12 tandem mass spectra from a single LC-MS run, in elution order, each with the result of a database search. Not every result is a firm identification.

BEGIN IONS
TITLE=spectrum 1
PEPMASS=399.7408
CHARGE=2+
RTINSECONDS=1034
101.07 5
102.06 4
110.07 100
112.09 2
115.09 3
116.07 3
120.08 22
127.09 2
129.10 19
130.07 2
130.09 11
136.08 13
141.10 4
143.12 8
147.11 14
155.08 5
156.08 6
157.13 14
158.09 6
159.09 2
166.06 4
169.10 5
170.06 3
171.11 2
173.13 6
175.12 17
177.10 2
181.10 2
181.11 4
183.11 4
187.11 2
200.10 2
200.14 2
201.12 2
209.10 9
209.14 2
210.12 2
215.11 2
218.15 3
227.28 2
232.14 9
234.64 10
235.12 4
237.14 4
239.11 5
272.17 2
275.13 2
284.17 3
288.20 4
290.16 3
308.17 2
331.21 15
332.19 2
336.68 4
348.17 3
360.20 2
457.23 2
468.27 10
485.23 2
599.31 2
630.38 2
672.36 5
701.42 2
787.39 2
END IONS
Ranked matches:
- PAVAEALK	tentative, 45%
Observed mass: 797.467 Da
Marked peaks: [(102.06, "immonium E"), (129.10, "y1-H2O"), (130.09, "y1-NH3"), (141.10, "a2"), (147.11, "y1"), (169.10, "b2"), (630.38, "y6"), (701.42, "y7")]

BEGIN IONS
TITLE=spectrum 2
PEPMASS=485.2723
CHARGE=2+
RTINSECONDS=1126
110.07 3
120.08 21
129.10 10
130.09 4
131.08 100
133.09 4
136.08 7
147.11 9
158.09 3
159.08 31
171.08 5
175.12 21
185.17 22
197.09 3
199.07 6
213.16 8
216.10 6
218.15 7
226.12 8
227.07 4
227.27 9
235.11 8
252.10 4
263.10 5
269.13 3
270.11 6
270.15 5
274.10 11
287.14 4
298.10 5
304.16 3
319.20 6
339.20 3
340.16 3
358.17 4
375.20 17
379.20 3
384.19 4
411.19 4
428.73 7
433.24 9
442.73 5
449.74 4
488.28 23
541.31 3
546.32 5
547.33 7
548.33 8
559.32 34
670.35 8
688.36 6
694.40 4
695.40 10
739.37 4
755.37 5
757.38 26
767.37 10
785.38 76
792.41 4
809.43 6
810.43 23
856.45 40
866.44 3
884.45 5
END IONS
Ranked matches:
- LVS[Dehydrated]EALAER	leaning, 80%
- LVSE[Dehydrated]ALAER	doubtful, 10%
Positional isomers that this scan does not fully resolve.
Observed mass: 968.530 Da
Marked peaks for the leading candidate: [(158.09, "y1-NH3"), (175.12, "y1"), (185.17, "a2"), (213.16, "b2"), (252.10, "S[Dehydrated]EA-H2O internal"), (270.11, "S[Dehydrated]EA internal"), (287.14, "y2-NH3"), (304.16, "y2"), (358.17, "y3-NH3"), (375.20, "y3"), (379.20, "y7++"), (428.73, "y8++"), (488.28, "y4"), (541.31, "y5-H2O"), (559.32, "y5"), (670.35, "y6-H2O"), (688.36, "y6"), (739.37, "y7-H2O"), (757.38, "y7"), (856.45, "y8")]

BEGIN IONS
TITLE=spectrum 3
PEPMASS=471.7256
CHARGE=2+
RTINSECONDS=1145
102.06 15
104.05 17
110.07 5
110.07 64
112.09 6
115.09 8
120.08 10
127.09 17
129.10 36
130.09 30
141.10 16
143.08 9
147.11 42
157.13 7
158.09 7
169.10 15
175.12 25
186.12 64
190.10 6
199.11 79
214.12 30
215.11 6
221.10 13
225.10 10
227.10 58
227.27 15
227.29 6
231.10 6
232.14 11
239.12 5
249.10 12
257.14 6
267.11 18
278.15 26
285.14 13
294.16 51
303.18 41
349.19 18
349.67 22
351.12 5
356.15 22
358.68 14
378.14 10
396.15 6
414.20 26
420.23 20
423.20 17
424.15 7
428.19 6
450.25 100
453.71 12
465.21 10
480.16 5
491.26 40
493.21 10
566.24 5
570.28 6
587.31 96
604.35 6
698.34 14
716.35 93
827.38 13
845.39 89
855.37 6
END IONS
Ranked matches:
- PEEHFAGR	confident, 99%
Molecular formula: C41H59N13O13
Explained intensity: 66%
Backbone bonds with an ion: 7 of 7
Observed mass: 941.437 Da
Marked peaks: [(102.06, "immonium E"), (110.07, "immonium H"), (112.09, "immonium R-NH3"), (120.08, "immonium F"), (158.09, "y1-NH3"), (175.12, "y1"), (199.11, "a2"), (215.11, "y2-NH3"), (227.10, "b2"), (232.14, "y2"), (239.12, "EH-CO internal"), (249.10, "EH-H2O internal"), (257.14, "HF-CO internal"), (267.11, "EH internal"), (285.14, "HF internal"), (294.16, "y5++"), (303.18, "y3"), (349.67, "y6-H2O++"), (356.15, "b3"), (358.68, "y6++"), (378.14, "EEH-H2O internal"), (396.15, "EEH internal"), (414.20, "y7-H2O++"), (423.20, "y7++"), (450.25, "y4"), (465.21, "a4"), (493.21, "b4"), (570.28, "y5-NH3"), (587.31, "y5"), (698.34, "y6-H2O"), (716.35, "y6"), (827.38, "y7-H2O"), (845.39, "y7")]

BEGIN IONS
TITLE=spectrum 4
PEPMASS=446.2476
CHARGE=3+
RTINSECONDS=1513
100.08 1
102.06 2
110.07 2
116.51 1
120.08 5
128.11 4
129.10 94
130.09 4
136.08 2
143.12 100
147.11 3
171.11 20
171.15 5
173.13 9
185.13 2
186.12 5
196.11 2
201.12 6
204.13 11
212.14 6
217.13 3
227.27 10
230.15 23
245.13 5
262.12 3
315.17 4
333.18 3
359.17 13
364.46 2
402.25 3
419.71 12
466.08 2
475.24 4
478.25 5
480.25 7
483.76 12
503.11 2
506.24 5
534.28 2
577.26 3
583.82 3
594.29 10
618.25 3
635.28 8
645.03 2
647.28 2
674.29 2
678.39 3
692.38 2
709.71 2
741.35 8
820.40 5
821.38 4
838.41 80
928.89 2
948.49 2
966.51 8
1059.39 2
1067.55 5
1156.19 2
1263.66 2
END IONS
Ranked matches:
- AVVTKPFNFEGK	confident, 99%
Molecular formula: C63H97N15O17
Explained intensity: 89%
Backbone bonds with an ion: 10 of 11
Observed mass: 1335.721 Da
Marked peaks: [(102.06, "immonium E"), (120.08, "immonium F"), (129.10, "y1-H2O"), (130.09, "y1-NH3"), (143.12, "a2"), (147.11, "y1"), (171.11, "b2"), (173.13, "VT-CO internal"), (186.12, "y2-H2O"), (201.12, "VT internal"), (204.13, "y2"), (212.14, "TK-H2O internal"), (217.13, "PF-CO internal"), (230.15, "TK internal"), (245.13, "PF internal"), (262.12, "FN internal"), (315.17, "y3-H2O"), (333.18, "y3"), (359.17, "PFN internal"), (419.71, "y7++"), (475.24, "y8-NH3++"), (480.25, "y4"), (483.76, "y8++"), (506.24, "PFNF internal"), (534.28, "y9++"), (577.26, "y5-NH3"), (583.82, "y10++"), (594.29, "y5"), (635.28, "PFNFE internal"), (741.35, "y6"), (820.40, "y7-H2O"), (821.38, "y7-NH3"), (838.41, "y7"), (948.49, "y8-H2O"), (966.51, "y8"), (1067.55, "y9")]

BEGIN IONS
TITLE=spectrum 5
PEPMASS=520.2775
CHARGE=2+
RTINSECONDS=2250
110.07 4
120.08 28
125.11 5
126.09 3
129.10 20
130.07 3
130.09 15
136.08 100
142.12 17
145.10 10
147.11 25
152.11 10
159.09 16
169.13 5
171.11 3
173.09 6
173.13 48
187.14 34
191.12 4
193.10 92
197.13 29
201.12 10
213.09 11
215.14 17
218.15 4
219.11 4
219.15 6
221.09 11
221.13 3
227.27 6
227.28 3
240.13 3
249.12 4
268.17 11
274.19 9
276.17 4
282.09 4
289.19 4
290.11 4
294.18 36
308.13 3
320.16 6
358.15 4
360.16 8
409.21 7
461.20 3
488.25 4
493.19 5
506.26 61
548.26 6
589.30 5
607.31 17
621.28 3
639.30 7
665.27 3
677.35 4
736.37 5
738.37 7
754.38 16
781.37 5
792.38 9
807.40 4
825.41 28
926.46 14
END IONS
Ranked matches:
- LTAFTPDFK	confident, 99%
Molecular formula: C50H74N10O14
Explained intensity: 51%
Backbone bonds with an ion: 8 of 8
Observed mass: 1038.540 Da
Marked peaks: [(120.08, "immonium F"), (129.10, "y1-H2O"), (130.09, "y1-NH3"), (145.10, "TA-CO internal"), (147.11, "y1"), (173.09, "TA internal"), (187.14, "a2"), (191.12, "AF-CO internal"), (197.13, "b2-H2O"), (213.09, "PD internal"), (215.14, "b2"), (219.11, "AF internal"), (221.13, "FT-CO internal"), (249.12, "FT internal"), (268.17, "b3-H2O"), (276.17, "y2-H2O"), (294.18, "y2"), (320.16, "TAF internal"), (360.16, "PDF internal"), (409.21, "y3"), (461.20, "FTPD internal"), (488.25, "y4-H2O"), (506.26, "y4"), (589.30, "y5-H2O"), (607.31, "y5"), (736.37, "y6-H2O"), (754.38, "y6"), (807.40, "y7-H2O"), (825.41, "y7"), (926.46, "y8")]

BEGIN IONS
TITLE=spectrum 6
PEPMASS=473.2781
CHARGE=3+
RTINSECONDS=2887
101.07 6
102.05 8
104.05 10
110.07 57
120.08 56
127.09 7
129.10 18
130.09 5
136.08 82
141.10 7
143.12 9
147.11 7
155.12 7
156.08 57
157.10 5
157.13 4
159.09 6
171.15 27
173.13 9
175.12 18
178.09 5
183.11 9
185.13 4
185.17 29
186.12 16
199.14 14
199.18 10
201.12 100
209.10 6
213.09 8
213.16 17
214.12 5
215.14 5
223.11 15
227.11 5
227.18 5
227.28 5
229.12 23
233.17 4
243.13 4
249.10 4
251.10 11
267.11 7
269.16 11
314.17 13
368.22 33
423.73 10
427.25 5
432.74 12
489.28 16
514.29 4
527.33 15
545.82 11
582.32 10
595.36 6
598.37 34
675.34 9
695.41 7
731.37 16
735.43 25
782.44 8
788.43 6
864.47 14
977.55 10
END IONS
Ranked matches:
- DLVILEHAGT[Dehydrated]VIR	fairly confident, 85%
Molecular formula: C64H108N18O18
Explained intensity: 39%
Backbone bonds with an ion: 8 of 12
Observed mass: 1416.812 Da
Marked peaks: [(102.05, "immonium E"), (110.07, "immonium H"), (175.12, "y1"), (201.12, "a2"), (229.12, "b2"), (368.22, "y7++"), (423.73, "y8-H2O++"), (432.74, "y8++"), (489.28, "y9++"), (527.33, "y5"), (545.82, "y10++"), (595.36, "y11++"), (598.37, "y6"), (735.43, "y7"), (864.47, "y8"), (977.55, "y9")]

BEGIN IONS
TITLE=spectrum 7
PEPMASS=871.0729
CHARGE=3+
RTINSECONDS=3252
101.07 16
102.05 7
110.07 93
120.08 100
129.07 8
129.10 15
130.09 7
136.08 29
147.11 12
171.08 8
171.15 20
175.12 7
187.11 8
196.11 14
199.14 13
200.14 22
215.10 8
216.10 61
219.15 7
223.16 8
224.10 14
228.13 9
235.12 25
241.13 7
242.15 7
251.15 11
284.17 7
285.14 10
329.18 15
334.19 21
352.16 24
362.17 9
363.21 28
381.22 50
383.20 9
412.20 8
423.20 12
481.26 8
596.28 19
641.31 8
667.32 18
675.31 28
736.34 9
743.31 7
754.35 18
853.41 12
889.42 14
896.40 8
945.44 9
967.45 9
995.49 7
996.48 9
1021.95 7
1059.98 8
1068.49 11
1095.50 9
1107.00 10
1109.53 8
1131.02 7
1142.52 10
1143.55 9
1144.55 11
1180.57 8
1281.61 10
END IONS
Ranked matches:
- TNLAGLMDGYFHHEASIEGGQHLN	tentative, 60%
Observed mass: 2610.197 Da
Marked peaks: [(101.07, "immonium Q"), (102.05, "immonium E"), (110.07, "immonium H"), (120.08, "immonium F"), (136.08, "immonium Y"), (216.10, "b2"), (228.13, "y2-H2O"), (242.15, "LAG internal"), (329.18, "b3"), (383.20, "y3"), (736.34, "y7-H2O"), (754.35, "y7"), (889.42, "y16-H2O++")]

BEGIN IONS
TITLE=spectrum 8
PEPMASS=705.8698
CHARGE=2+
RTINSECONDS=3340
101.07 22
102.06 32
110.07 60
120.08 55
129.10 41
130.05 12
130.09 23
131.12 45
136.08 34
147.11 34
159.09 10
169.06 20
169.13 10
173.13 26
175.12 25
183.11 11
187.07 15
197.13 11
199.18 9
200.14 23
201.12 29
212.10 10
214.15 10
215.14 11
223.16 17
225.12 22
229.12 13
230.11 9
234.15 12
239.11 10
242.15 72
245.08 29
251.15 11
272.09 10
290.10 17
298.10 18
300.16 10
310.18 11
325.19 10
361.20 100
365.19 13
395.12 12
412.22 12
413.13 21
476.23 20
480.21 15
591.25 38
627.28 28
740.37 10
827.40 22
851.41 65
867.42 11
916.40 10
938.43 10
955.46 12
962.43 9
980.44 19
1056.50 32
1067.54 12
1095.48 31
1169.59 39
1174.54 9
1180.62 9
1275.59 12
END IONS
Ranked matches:
- LQLTQSIFDMSK	confident, 99%
Molecular formula: C62H103N15O20S
Explained intensity: 33%
Backbone bonds with an ion: 10 of 11
Observed mass: 1409.725 Da
Marked peaks: [(101.07, "immonium Q"), (120.08, "immonium F"), (129.10, "y1-H2O"), (130.09, "y1-NH3"), (147.11, "y1"), (214.15, "a2"), (225.12, "b2-NH3"), (234.15, "y2"), (242.15, "b2"), (365.19, "y3"), (480.21, "y4"), (627.28, "y5"), (740.37, "y6"), (827.40, "y7"), (938.43, "y8-NH3"), (955.46, "y8"), (1056.50, "y9"), (1169.59, "y10")]

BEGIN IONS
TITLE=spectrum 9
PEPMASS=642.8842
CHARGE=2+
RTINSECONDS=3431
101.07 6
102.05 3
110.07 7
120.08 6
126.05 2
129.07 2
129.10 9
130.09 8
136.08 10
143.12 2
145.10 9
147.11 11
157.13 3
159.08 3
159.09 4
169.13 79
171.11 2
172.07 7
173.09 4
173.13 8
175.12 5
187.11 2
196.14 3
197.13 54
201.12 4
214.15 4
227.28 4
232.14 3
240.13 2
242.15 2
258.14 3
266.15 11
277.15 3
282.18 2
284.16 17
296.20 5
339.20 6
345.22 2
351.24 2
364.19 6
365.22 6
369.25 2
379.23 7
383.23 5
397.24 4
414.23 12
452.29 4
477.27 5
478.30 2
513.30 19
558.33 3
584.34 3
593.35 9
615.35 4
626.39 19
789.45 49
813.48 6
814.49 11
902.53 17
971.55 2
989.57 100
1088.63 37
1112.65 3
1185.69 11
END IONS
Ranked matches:
- VPVSIYLVN[Ammonia-loss]GIK	leaning, 65%
Observed mass: 1283.754 Da
Marked peaks: [(129.10, "y1-H2O"), (130.09, "y1-NH3"), (136.08, "immonium Y"), (143.12, "GI-CO internal"), (147.11, "y1"), (169.13, "a2"), (171.11, "GI internal"), (173.13, "SI-CO internal"), (187.11, "VS internal"), (197.13, "b2"), (201.12, "SI internal"), (266.15, "PVS-H2O internal"), (277.15, "IY internal"), (284.16, "PVS internal"), (296.20, "b3"), (364.19, "SIY internal"), (365.22, "b4-H2O"), (383.23, "b4"), (397.24, "PVSI internal"), (414.23, "y4"), (477.27, "SIYL internal"), (478.30, "b5-H2O"), (513.30, "y5"), (584.34, "y11-H2O++"), (593.35, "y11++"), (626.39, "y6"), (789.45, "y7"), (902.53, "y8"), (971.55, "y9-H2O"), (989.57, "y9"), (1088.63, "y10"), (1185.69, "y11")]

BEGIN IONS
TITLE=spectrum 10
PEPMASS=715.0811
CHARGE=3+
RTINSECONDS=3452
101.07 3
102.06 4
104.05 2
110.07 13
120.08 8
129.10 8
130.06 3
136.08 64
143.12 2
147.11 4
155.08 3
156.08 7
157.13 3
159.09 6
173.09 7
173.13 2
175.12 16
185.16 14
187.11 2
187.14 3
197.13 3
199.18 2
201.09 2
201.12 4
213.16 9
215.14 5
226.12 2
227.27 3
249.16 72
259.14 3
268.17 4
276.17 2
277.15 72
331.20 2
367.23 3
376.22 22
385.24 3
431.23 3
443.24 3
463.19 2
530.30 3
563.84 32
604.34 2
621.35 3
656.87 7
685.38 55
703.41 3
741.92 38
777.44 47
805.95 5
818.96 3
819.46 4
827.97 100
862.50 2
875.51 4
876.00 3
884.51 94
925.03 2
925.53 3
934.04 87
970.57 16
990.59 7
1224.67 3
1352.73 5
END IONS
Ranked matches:
- YLVITALGADRPGIVNTITR	confident, 99%
Molecular formula: C96H163N27O28
Explained intensity: 89%
Backbone bonds with an ion: 15 of 19
Observed mass: 2142.221 Da
Marked peaks: [(136.08, "immonium Y"), (155.08, "PG internal"), (173.09, "TA internal"), (175.12, "y1"), (185.16, "LV-CO internal"), (187.14, "IT-CO internal"), (197.13, "IT-H2O internal"), (213.16, "LV internal"), (215.14, "IT internal"), (249.16, "a2"), (268.17, "PGI internal"), (276.17, "y2"), (277.15, "b2"), (367.23, "PGIV internal"), (376.22, "b3"), (385.24, "VITA internal"), (563.84, "y10++"), (604.34, "y5"), (621.35, "y11++"), (656.87, "y12++"), (685.38, "y13++"), (703.41, "y6"), (741.92, "y14++"), (777.44, "y15++"), (818.96, "b16-NH3++"), (819.46, "b16-NH3++ 13C"), (827.97, "y16++"), (875.51, "y17-H2O++"), (876.00, "y17-NH3++"), (884.51, "y17++"), (925.03, "y18-H2O++"), (925.53, "b18-H2O++"), (934.04, "y18++"), (970.57, "y9"), (990.59, "y19++"), (1224.67, "y11-NH3"), (1352.73, "y13-NH3")]

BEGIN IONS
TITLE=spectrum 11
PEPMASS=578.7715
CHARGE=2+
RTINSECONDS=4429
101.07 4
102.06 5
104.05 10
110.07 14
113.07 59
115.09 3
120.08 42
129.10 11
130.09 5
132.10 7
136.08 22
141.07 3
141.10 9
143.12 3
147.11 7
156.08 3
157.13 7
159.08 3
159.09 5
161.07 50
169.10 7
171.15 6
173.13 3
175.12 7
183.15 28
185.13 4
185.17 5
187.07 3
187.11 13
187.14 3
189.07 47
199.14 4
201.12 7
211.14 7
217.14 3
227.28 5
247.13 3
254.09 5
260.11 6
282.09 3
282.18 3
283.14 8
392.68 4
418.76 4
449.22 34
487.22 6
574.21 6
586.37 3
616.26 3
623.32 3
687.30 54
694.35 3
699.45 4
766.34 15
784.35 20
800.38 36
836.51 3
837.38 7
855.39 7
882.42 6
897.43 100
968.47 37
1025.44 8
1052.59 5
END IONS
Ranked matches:
- GMAPIAEFADL with a sodium ion in place of a proton (+21.982 Da) (unlocalised)	fairly confident, 90%
Observed mass: 1155.528 Da
Marked peaks: [(102.06, "immonium E"), (104.05, "immonium M"), (120.08, "immonium F"), (132.10, "y1"), (141.10, "AP-CO internal"), (157.13, "IA-CO internal"), (161.07, "a2"), (169.10, "AP internal"), (183.15, "PI-CO internal"), (185.13, "IA internal"), (189.07, "b2"), (211.14, "PI internal"), (260.11, "b3"), (282.18, "API internal"), (487.22, "y4"), (616.26, "y5"), (687.30, "y6"), (800.38, "y7"), (897.43, "y8"), (968.47, "y9"), (1025.44, "b10")]

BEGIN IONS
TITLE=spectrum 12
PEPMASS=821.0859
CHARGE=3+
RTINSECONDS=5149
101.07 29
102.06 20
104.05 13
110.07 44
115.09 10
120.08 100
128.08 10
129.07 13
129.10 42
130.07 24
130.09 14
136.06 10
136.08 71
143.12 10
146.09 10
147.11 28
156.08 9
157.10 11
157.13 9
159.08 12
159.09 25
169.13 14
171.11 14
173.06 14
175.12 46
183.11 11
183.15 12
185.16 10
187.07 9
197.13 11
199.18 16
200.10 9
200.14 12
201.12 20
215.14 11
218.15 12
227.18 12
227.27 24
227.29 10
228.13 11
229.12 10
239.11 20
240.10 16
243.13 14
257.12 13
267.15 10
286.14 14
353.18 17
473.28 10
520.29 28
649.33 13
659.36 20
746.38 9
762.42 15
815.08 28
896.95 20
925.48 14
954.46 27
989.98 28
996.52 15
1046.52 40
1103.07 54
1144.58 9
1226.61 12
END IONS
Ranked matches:
- QQILADLFGQVTEAYIEPTFR with a sodium ion in place of a proton (+21.982 Da); the site is not settled	fairly confident, 90%
Observed mass: 2460.236 Da
Marked peaks: [(101.07, "a1"), (102.06, "immonium E"), (120.08, "immonium F"), (136.08, "immonium Y"), (159.08, "AD-CO internal"), (175.12, "y1"), (183.11, "VT-H2O internal"), (187.07, "AD internal"), (199.18, "IL-CO internal"), (200.14, "QV-CO internal"), (201.12, "VT internal"), (215.14, "IE-CO internal"), (227.18, "IL internal"), (228.13, "QV internal"), (229.12, "DL internal"), (239.11, "b2-H2O"), (240.10, "b2-NH3"), (243.13, "IE internal"), (257.12, "b2"), (353.18, "b3-NH3"), (520.29, "y4"), (649.33, "y5"), (762.42, "y6"), (815.08, "prec-H2O+++"), (896.95, "y15++"), (925.48, "y7"), (954.46, "y16++"), (989.98, "y17++"), (996.52, "y8"), (1046.52, "y18++"), (1103.07, "y19++")]

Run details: Digestion enzyme: trypsin. Precursors were fragmented using HCD.